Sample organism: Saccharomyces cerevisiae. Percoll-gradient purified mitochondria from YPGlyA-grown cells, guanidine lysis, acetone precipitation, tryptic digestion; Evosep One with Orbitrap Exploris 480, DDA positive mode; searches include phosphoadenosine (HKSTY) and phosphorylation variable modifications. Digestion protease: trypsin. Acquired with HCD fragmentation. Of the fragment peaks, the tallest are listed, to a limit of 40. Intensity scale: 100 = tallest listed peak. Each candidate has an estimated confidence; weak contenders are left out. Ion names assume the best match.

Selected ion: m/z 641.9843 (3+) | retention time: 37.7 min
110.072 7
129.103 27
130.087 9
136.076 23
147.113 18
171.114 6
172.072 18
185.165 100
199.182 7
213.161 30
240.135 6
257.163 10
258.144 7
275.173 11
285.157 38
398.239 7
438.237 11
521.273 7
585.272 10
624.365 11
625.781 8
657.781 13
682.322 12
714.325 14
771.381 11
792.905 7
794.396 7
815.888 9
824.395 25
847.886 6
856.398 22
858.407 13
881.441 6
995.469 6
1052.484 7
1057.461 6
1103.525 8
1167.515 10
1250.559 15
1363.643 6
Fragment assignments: y1 +K at 147.113 | y2 +Q at 275.173 | y3 +Y at 438.237 | y4 +M(+15.99) at 585.272 | y6 +SV at 771.381 | y7 +S at 858.407 | y8 +H at 995.469 | y9 +G at 1052.484 | y10 +D at 1167.515 | y11^2+ +M(+15.99) at 657.781 | y12^2+ +L at 714.325 | y15^2+ +GNL at 856.398 | b2 +VL at 213.161 | y1-H2O at 129.103 | y1-NH3 at 130.087 | y2-H2O at 257.163 | y2-NH3 at 258.144 | y4-CH4SO at 521.273 | y11-CH4SO at 1250.559 | y11-CH4SO^2+ at 625.781 | y12-CH4SO at 1363.643 | y12-CH4SO^2+ at 682.322 | y15-CH4SO^2+ at 824.395 | y15-NH3^2+ at 847.886 | a2 at 185.165 | int. LG at 171.114 | int. GN at 172.072 | int. LGN at 285.157 | int. LGNL at 398.239 | immonium H at 110.072 | immonium Y at 136.076
Match: VLGNLLM(+15.99)DGHSSVM(+15.99)YQK
How sure: 99%
Competing matches: -
PTMs: oxidation on M7 and oxidation on M14
Elemental formula: C82H134N22O27S2
Monoisotopic mass: 1922.9230 Da
Mass error: +4.2 ppm
Explained intensity: 88%
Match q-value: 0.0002
Protein match: Presequence protease, mitochondrial (CYM1, P32898)
Residues: 323-339
Precursor neutral mass: 1922.931 Da
Residues the ladder does not order: V1-L2, G3-L5, S12-V13